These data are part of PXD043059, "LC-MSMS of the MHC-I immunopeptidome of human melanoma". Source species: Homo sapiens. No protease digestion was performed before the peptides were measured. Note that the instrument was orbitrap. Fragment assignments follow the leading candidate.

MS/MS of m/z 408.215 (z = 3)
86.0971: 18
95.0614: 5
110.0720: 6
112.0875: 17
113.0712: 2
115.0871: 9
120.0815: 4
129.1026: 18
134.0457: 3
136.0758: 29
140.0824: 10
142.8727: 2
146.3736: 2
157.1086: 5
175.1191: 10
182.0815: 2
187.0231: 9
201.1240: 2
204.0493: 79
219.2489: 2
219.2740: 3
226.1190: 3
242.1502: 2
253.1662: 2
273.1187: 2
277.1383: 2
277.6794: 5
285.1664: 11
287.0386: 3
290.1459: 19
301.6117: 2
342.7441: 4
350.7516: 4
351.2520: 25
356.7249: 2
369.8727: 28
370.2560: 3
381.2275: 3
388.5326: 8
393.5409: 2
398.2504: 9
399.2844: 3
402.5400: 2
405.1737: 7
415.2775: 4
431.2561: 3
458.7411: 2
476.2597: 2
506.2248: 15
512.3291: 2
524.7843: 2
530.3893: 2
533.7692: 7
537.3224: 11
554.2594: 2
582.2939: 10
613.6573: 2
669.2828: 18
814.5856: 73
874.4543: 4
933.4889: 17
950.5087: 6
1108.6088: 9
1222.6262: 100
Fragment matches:
134.0457,y1 +D
290.1459,y2 +R
405.1737,y3 +D
506.2248,y4 +T
669.2828,y5 +Y
533.7692,y8^2 +QLR
285.1664,b2 +RQ
398.2504,b3 +L
277.6794,b4^2 +R
933.4889,b7 +YTD
273.1187,y2-NH3
381.2275,b3-NH3
537.3224,b4-NH3
370.2560,a3
402.5400,precursor-NH3^3
1222.6262,precursor
86.0971,imm(L/I)
112.0875,imm(R-NH3)
136.0758,imm(Y)
Peptide: RQLRYTDRD
Probability: 99%
Theoretical neutral mass: 1221.6214 Da | Taxon: Homo sapiens | Observed mass: 1221.623 Da